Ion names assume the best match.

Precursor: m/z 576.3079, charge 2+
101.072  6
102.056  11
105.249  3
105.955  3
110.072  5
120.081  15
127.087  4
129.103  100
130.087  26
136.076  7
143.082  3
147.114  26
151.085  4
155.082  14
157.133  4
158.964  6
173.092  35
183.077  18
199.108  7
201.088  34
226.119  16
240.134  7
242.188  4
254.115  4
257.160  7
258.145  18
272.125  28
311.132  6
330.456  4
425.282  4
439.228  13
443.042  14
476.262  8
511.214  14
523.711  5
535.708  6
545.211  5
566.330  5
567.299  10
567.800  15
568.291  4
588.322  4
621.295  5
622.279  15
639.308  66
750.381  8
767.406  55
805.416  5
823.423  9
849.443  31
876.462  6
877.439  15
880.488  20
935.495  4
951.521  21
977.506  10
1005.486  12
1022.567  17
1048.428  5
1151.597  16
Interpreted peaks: 129.103 = y1-18, 639.308 = y6, 767.406 = y7, 173.092 = a2, 201.088 = b2, 849.443 = a9, 272.125 = b3, 130.087 = y1-17, 147.114 = y1, 951.521 = y9, 880.488 = y8, 183.077 = b2-18, 258.145 = y2-17, 1022.567 = y10, 567.800 = parent-17^2, 622.279 = y6-17, 877.439 = b9, 439.228 = b9^2, 1005.486 = b10, 102.056 = a1, 977.506 = a10, 567.299 = parent-18^2, 476.262 = y9^2, 750.381 = y7-17, 257.160 = b5^2, 101.072 = imm(Q), 621.295 = y6-18, 566.330 = b6-18, 254.115 = b3-18, 242.188 = LK internal, 143.082 = AA internal
Putative peptide: EAALKAEAAQK and a sodium ion in place of a proton (+21.982 Da), position not fixed by the fragments
ID confidence: 0.90
Other contenders: -
Protein match: Ion-translocating oxidoreductase complex subunit E (rnfE, A0AA87NNU9)
Measured neutral mass: 1150.601 Da

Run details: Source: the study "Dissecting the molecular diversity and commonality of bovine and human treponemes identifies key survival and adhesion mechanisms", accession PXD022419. Recorded for this sample: organism: Treponema sp. T19; material: cell pellet. Enzyme: trypsin. Source instrument: Q Exactive.